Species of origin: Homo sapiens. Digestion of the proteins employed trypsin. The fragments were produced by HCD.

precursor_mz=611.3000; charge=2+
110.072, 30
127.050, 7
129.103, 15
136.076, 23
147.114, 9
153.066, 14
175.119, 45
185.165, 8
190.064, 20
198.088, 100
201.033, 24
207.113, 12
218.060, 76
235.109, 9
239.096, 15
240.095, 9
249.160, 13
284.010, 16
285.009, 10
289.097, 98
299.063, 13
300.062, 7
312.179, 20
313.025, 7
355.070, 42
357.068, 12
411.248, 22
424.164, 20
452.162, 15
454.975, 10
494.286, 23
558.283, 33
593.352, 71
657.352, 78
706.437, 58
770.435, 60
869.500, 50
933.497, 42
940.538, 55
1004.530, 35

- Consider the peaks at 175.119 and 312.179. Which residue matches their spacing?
  Subtraction gives 137.060, which matches the residue mass of histidine (H) (137.059).

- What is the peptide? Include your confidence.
  1. GC(cam)AYIVM(ox)VHR, probability 0.99

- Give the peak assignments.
  289.097 is b3, 657.352 is y5, 218.060 is b2, 593.352 is y5-CH4SO, 770.435 is y6, 706.437 is y6-CH4SO, 940.538 is y8-CH4SO, 869.500 is y7-CH4SO, 175.119 is y1, 933.497 is y7, 1004.530 is y8, 558.283 is y4, 110.072 is immonium H, 494.286 is y4-CH4SO, 136.076 is immonium Y, 411.248 is y3, 424.164 is a4, 190.064 is a2, 312.179 is y2, 452.162 is b4, 207.113 is int. AY-CO, 235.109 is int. AY